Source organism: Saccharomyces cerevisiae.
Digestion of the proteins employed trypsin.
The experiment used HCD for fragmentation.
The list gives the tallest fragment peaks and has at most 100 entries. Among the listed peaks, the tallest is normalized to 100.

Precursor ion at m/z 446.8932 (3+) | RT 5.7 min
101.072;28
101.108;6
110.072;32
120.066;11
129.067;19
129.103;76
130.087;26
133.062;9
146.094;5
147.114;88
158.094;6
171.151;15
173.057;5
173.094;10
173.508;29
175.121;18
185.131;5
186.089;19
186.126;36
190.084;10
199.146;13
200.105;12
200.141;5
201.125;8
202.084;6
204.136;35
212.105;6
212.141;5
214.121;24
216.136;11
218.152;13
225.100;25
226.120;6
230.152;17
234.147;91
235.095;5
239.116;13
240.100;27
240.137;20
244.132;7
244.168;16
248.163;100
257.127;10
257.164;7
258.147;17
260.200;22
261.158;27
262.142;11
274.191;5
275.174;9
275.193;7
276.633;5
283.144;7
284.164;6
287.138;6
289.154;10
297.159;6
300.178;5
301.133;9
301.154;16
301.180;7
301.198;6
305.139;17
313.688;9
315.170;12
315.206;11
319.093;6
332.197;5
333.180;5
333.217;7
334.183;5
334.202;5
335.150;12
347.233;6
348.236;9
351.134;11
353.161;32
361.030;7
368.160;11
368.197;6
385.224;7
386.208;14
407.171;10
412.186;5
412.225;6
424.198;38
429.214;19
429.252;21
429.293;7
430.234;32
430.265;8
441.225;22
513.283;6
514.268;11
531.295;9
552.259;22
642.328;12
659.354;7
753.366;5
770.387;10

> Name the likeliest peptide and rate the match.
HSQAQQQQQQK (99%)

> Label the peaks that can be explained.
147.11: y1, 129.10: y1-H2O, 424.20: b4, 110.07: imm H, 353.16: b3, 101.07: imm Q, 130.09: y1-NH3, 225.10: b2, 552.26: b5, 258.15: y2-NH3, 386.21: y3-NH3, 642.33: y5-NH3, 335.15: b3-H2O, 514.27: y4-NH3, 407.17: b4-NH3, 770.39: y6-NH3, 531.30: y4, 275.17: y2, 659.35: y5, 257.16: y2-H2O, 385.22: y3-H2O, 513.28: y4-H2O, 101.11: imm K, 287.14: internal SQA, 276.63: b5++